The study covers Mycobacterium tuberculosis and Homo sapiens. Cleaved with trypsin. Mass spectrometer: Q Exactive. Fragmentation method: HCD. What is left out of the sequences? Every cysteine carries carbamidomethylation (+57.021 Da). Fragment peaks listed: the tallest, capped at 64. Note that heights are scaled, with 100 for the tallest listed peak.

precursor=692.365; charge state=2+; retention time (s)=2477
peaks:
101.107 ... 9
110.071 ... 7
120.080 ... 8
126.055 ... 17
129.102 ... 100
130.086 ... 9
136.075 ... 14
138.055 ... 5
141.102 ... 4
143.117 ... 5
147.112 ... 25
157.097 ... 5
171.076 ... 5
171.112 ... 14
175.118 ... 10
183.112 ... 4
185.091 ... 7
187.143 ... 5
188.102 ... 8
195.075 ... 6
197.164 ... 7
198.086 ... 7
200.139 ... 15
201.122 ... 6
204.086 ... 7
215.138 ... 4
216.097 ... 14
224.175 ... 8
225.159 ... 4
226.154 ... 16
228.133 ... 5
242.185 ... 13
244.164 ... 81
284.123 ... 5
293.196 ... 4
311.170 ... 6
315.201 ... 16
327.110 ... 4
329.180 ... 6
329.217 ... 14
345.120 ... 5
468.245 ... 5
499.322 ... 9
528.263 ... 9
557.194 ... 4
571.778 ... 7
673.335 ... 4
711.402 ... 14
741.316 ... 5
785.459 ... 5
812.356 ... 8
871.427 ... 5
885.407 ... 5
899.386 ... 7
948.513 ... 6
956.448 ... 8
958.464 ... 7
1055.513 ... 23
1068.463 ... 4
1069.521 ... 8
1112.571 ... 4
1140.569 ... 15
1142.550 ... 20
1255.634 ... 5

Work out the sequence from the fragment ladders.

Neutral precursor mass: 1382.715 Da, from m/z 692.365 at charge 2+.

The y ions, taken from the C-terminus, build up from water plus a proton (19.018):
y1 147.112: +128.094 = K
y2 244.164: +97.052 = P
y3 315.201: +71.037 = A
y5 499.322: +184.121 = a gap that may be A + L/I (this step gives no order)
y7 711.402: +212.080 = a gap that may be D + P (this step gives no order)
y8 871.427: +160.025 = C(+57.02)
y9 958.464: +87.037 = S
y10 1055.513: +97.049 = P
y11 1142.550: +87.037 = S
y12 1255.634: +113.084 = L/I
Mass difference, last y ion to MH+: 128.09 = K

b ions read from the N-terminal end; the starting point is a proton (1.007):
b2 242.185: +241.178 = a gap that may be K + L/I (this step gives no order)
b3 329.217: +87.032 = S
b? 673.335: +344.118 = a gap, not read here
b? 885.407: +212.072 = a gap that may be D + P (this step gives no order)
b? 956.448: +71.041 = A
b? 1069.521: +113.073 = L/I
b? 1140.569: +71.048 = A
How far from the last b ion to MH+ minus water? 225.14 = a gap that may be K + P (this step gives no order)

The steps fix KLSPSC[212.072]ALAPK, where a mass stands for residues that they leave open. L is written for L/I.

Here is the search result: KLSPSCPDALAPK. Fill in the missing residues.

212.072 Da is PD, whose residues add up to 212.080.
The whole peptide comes to 1382.723 Da, against 1382.715 measured.

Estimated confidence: very strong
Matched peaks: 147.112 is y1, 244.164 is y2, 315.201 is y3, 499.322 is y5, 711.402 is y7, 871.427 is y8, 958.464 is y9, 1055.513 is y10, 528.263 is y10^2, 1142.550 is y11, 571.778 is y11^2, 1255.634 is y12, 242.185 is b2, 329.217 is b3, 673.335 is b6, 885.407 is b8, 956.448 is b9, 1069.521 is b10, 1140.569 is b11, 129.102 is y1-18, 130.086 is y1-17, 226.154 is y2-18, 224.175 is b2-18, 225.159 is b2-17, 101.107 is a1, 1112.571 is a11, 157.097 is internal SP-28, 183.112 is internal LS-18, 185.091 is internal SP, 201.122 is internal LS, 284.123 is internal PDA, 327.110 is internal PSC-18, 345.120 is internal PSC, 468.245 is internal PDALA